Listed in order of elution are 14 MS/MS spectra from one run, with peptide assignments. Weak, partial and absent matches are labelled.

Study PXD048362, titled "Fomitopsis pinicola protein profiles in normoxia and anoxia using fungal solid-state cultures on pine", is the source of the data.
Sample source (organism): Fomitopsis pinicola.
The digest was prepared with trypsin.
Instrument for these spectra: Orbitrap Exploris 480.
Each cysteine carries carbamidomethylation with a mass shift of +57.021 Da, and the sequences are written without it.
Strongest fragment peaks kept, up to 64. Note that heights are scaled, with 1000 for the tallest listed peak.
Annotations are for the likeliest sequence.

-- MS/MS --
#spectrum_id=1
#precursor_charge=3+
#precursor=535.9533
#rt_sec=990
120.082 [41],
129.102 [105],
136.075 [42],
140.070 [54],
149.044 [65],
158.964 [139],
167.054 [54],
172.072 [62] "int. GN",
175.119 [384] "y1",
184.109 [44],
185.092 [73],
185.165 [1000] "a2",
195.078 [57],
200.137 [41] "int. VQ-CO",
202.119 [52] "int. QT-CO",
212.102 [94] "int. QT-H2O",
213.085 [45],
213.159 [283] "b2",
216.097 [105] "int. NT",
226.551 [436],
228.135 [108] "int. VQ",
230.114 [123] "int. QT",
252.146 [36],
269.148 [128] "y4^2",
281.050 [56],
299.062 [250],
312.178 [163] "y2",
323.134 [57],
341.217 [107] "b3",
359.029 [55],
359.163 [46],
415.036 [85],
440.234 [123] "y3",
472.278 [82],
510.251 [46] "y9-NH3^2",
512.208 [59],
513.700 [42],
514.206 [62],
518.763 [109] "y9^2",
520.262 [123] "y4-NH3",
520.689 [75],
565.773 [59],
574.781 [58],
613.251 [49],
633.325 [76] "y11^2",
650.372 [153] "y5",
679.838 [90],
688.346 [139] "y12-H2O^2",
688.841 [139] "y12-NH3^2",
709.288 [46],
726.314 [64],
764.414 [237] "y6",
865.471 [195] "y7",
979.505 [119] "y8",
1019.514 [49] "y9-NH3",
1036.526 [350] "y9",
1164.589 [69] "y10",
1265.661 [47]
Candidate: IVQTQGNTNIPQHR
P(correct): 99%
Calculated mass: 1604.8383 Da | Backbone bonds with an ion: 12 of 13

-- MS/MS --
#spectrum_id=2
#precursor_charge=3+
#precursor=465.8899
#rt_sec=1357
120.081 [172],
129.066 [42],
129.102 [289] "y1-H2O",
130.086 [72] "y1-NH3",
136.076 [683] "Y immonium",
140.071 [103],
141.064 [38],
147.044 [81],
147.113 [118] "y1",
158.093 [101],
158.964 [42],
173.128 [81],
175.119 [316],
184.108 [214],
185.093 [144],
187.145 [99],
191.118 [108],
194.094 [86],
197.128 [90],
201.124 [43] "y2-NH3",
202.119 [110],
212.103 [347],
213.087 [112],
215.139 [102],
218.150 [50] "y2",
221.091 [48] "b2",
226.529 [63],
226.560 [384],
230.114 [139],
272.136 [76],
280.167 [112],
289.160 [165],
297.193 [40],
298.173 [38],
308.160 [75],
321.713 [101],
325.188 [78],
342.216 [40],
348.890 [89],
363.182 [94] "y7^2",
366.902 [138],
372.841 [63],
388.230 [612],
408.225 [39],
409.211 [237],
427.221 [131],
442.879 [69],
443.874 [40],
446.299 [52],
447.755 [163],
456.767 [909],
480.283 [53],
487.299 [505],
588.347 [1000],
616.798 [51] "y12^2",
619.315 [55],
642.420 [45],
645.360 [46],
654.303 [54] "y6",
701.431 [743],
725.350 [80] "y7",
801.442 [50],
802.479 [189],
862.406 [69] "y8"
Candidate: YGEIAHADYSAAK
P(correct): 90%
Calculated mass: 1394.6466 Da | Backbone bonds with an ion: 7 of 12
Another precursor seems to contribute: QTLTVVNR/2 at m/z 465.77, with 175.119 y1; 230.114 b2; 289.160 y2; 388.230 y3; 487.299 y4; 588.347 y5; 701.431 y6; 802.479 y7

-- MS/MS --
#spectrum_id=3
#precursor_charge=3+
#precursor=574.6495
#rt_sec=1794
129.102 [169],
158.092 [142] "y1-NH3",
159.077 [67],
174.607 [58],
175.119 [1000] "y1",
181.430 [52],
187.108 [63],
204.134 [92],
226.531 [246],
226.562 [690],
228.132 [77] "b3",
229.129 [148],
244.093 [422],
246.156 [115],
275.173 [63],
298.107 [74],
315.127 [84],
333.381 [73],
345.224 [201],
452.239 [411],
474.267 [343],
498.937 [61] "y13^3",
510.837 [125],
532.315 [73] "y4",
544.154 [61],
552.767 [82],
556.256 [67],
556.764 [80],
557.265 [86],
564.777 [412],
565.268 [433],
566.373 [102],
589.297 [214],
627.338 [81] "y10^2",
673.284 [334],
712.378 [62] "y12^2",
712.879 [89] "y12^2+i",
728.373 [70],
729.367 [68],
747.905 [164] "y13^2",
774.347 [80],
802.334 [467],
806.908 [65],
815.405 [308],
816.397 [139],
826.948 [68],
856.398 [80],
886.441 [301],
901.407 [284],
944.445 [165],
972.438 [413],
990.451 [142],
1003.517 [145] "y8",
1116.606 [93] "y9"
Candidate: AGVAGLHIEDQVQTKR
P(correct): 90%
Calculated mass: 1720.9220 Da | Backbone bonds with an ion: 7 of 15

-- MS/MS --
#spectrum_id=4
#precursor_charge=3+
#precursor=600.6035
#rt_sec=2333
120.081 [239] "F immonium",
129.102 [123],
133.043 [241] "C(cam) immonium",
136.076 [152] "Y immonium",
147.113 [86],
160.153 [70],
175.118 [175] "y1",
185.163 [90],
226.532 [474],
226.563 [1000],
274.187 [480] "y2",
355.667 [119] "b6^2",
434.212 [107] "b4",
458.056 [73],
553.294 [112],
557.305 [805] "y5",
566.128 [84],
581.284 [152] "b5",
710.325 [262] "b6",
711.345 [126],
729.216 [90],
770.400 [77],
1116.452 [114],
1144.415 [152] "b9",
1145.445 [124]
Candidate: RGGYFECCNVPADVR
P(correct): 99%
Calculated mass: 1798.7879 Da | Backbone bonds with an ion: 7 of 14

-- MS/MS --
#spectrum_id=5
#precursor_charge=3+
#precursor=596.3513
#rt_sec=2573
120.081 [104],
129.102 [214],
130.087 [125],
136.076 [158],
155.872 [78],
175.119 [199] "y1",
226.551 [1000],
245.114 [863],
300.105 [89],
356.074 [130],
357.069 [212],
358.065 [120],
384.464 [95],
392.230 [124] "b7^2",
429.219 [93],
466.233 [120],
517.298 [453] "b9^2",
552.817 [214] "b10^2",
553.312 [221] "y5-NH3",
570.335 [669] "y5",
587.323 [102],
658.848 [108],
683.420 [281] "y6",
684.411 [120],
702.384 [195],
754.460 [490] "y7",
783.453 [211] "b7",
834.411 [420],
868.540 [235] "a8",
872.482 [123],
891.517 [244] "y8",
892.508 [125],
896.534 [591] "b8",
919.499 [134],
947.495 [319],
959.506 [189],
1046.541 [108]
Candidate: RTQIINGLHALPGQIR
P(correct): 90%
Calculated mass: 1786.0326 Da | Backbone bonds with an ion: 6 of 15

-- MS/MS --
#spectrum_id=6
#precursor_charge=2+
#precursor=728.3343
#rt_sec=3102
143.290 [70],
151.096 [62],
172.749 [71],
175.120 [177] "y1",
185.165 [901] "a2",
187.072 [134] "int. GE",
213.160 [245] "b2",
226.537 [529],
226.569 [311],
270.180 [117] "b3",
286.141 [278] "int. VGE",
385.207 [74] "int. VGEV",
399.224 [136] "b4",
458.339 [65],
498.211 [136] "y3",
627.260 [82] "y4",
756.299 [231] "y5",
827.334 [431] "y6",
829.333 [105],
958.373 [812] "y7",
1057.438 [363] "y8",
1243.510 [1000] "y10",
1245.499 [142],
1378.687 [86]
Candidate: LVGEVMAEEYCR
P(correct): 99%
Calculated mass: 1454.6534 Da | Backbone bonds with an ion: 9 of 11

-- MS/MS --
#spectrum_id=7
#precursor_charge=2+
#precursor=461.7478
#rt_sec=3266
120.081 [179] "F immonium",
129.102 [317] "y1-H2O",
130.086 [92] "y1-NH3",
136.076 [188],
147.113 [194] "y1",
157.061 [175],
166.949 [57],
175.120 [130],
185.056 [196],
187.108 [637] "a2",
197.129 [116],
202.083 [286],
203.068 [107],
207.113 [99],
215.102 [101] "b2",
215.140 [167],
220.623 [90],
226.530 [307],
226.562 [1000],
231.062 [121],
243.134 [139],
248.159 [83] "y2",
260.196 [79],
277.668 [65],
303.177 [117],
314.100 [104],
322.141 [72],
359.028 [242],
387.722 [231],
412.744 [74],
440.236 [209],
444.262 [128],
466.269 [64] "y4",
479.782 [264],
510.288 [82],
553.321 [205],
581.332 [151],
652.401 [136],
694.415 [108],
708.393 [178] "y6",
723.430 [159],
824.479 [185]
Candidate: DVLEFATK
P(correct): 95%
Calculated mass: 921.4807 Da | Backbone bonds with an ion: 4 of 7
Another precursor seems to contribute: SNEILTAVIHGAR/3 at m/z 460.92, with 175.120 y1; 202.083 b2; 303.177 y3; 440.236 y4; 553.321 y5; 723.430 y7; 824.479 y8

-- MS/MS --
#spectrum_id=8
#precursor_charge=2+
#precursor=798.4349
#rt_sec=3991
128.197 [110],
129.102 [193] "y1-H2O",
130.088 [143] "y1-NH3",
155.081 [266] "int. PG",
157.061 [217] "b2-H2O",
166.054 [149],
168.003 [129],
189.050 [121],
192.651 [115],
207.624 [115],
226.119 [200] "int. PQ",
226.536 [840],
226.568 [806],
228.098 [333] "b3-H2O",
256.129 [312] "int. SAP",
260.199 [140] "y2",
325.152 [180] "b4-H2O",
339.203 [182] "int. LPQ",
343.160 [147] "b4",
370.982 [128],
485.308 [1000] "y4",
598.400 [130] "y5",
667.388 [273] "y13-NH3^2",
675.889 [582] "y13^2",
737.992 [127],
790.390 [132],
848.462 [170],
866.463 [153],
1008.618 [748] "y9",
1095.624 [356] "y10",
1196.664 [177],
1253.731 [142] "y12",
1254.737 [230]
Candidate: SSAPGTSPVDVLPQLK
P(correct): 90%
Calculated mass: 1594.8566 Da | Backbone bonds with an ion: 7 of 15

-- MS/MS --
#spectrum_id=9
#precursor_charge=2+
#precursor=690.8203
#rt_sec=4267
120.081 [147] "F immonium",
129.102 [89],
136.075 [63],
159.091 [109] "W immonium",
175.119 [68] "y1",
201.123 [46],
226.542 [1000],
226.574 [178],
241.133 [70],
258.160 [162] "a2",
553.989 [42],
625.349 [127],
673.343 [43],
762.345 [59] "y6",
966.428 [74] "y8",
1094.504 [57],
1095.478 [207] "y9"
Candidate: WVEGFGWDQTR
P(correct): 90%
Calculated mass: 1379.6258 Da | Backbone bonds with an ion: 4 of 10

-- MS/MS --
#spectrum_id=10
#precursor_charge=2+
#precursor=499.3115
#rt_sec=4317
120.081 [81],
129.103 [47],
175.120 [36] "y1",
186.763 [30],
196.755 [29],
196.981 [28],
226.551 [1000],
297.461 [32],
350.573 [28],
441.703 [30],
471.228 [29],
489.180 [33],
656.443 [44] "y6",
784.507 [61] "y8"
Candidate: GGVGALAALIR
P(correct): 90%
Calculated mass: 996.6080 Da | Backbone bonds with an ion: 3 of 10

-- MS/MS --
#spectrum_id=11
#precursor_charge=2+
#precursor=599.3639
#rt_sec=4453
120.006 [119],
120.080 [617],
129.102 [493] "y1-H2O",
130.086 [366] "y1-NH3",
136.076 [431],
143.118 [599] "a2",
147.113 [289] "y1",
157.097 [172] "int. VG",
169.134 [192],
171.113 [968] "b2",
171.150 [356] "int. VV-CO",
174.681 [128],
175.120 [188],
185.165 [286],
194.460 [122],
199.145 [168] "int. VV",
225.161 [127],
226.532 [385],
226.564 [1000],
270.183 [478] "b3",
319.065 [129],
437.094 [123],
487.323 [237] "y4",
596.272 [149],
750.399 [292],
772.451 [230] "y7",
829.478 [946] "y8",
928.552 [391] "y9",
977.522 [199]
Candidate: AVVVGGLDNLLK
P(correct): 99%
Calculated mass: 1196.7129 Da | Backbone bonds with an ion: 6 of 11

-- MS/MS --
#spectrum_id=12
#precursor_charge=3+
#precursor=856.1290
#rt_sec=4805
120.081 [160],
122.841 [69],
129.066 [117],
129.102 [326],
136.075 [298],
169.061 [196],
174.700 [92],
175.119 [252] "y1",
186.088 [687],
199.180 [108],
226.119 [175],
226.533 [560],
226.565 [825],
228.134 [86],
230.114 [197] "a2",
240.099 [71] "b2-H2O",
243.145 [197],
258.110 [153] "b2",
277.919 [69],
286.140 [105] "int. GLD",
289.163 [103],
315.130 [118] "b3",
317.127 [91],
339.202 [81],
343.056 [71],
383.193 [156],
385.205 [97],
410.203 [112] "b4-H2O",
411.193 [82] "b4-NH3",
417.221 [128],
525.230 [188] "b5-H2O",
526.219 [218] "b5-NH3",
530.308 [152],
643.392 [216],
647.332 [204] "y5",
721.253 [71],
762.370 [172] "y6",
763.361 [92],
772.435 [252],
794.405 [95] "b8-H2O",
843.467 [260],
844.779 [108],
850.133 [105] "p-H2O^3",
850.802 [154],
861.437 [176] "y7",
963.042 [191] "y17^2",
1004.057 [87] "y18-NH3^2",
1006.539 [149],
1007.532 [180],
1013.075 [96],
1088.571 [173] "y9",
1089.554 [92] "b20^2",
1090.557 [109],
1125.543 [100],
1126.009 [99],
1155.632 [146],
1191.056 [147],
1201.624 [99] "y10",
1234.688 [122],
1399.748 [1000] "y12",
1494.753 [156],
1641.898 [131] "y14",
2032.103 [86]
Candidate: QEGLDVGLINKPTLNLVDEETIR
P(correct): 99%
Calculated mass: 2565.3650 Da | Backbone bonds with an ion: 12 of 22

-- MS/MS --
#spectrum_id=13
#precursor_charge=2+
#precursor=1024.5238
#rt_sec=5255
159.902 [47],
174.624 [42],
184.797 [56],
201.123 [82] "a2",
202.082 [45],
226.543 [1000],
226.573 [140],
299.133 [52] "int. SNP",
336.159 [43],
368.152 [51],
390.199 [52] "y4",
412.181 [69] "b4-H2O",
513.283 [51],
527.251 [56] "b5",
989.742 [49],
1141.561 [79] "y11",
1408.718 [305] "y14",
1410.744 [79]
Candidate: EVSNPLPGISSAYVMIGADK
P(correct): 60%

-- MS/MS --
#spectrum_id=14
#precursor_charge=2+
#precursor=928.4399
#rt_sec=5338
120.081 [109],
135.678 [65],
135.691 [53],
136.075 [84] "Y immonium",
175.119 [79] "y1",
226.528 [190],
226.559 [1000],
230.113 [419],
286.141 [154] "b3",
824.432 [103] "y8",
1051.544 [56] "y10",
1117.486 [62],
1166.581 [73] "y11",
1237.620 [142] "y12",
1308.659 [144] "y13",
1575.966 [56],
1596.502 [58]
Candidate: DGIMMAADNLASYGSLAR
P(correct): 90%
Calculated mass: 1854.8604 Da | Backbone bonds with an ion: 7 of 17